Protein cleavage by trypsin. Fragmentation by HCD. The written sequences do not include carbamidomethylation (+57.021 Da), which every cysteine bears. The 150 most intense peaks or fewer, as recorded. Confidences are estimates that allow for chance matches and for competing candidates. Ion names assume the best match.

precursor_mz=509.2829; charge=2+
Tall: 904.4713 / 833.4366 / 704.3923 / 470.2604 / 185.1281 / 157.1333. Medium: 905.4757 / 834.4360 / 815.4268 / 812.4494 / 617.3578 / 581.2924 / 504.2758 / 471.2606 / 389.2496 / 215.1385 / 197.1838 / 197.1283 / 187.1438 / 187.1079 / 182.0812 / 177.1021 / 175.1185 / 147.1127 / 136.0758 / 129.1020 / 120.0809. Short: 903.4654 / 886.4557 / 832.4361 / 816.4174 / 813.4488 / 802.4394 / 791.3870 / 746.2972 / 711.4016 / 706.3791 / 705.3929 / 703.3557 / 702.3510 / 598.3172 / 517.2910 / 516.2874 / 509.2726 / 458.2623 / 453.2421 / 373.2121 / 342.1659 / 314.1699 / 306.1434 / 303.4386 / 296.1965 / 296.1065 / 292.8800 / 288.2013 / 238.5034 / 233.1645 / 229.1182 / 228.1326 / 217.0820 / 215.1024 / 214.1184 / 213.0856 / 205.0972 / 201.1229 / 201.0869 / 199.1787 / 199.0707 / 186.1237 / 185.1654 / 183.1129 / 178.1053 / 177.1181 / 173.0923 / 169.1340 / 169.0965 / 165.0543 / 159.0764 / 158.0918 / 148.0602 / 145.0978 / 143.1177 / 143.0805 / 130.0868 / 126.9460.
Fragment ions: 175.12 y1, 288.20 y2, 389.25 y3, 504.28 y4, 617.36 y5, 704.39 y6, 833.44 y7, 904.47 y8, 185.13 b2, 314.17 b3, 158.09 y1-NH3, 815.43 y7-H2O, 886.46 y8-H2O, 157.13 a2, 173.09 internal AE-CO, 183.11 internal SL-H2O, 187.14 internal TL-CO, 197.13 internal TL-H2O, 199.07 internal ES-H2O, 201.09 internal AE, 201.12 internal SL, 215.14 internal TL, 217.08 internal ES, 229.12 internal LD, 705.39 y6 M+1, 834.44 y7 M+1, 905.48 y8 M+1
Peptide matches:
1. IAESLDTLR 99%
Monoisotopic mass: 1016.5502 Da | Cleavages seen: 8 of 8 | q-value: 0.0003 | Precursor neutral mass: 1016.551 Da | Order taken from the database: none